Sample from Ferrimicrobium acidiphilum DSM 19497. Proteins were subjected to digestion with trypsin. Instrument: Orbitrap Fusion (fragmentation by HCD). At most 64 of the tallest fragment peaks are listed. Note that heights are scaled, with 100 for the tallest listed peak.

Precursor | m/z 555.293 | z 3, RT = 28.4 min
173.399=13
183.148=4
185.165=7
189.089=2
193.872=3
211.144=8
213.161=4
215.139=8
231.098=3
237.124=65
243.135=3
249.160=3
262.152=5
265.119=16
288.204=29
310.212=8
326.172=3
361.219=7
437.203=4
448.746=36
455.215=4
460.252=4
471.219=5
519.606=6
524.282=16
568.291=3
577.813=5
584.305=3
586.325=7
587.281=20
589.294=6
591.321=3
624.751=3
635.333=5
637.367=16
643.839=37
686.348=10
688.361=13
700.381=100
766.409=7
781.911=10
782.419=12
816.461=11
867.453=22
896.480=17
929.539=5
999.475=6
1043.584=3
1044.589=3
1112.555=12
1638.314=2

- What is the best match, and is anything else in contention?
  TYIDQNLKVEGDLR
Certainty: 0.99
Lower-ranked matches: none in contention

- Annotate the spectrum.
  a2 237.124; b2 265.119; y2 288.204; y4 460.252; internal-IDQN 471.219; y10-NH3^2+ 577.813; y10^2+ 586.325; y5 589.294; y11-NH3^2+ 635.333; y11^2+ 643.839; y6 688.361; y12^2+ 700.381; y13^2+ 781.911; y13^2+ isotope 782.419; y7 816.461; y8 929.539; y9 1043.584; y9 isotope 1044.589

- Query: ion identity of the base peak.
  What appears at m/z 700.381 is y12^2+, namely the last 12 residues (IDQNLKVEGDLR), charge 2+.